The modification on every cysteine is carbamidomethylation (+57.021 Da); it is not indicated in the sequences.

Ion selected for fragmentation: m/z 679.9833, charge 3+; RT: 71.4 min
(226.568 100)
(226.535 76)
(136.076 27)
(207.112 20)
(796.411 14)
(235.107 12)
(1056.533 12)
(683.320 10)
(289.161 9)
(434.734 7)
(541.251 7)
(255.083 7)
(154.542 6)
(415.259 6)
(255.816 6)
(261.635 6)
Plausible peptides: {"AYSMEEGDVFILAAHDNR": 0.90}
Mods: none | Elemental formula: C88H132N24O30S | Calculated monoisotopic mass: 2036.9262 Da | Mass error: +0.9 ppm | Intensity explained: 30% | Precursor neutral mass: 2036.928 Da | Order not fixed by the main ion series: A1-Y2, S3-I11, H15-D16, N17-R18
Fragment annotation:
136.076  Imm-Y
207.112  a2
235.107  b2
289.161  y2
541.251  y4
683.320  y6
796.411  y7

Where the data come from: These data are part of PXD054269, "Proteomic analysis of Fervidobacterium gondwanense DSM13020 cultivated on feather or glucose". The sample material stems from Fervidobacterium gondwanense DSM 13020. Sample conditions: strain: DSM 13020; genome: CP126501. Protease used: trypsin. Mass spectrometer used: Orbitrap Exploris 480.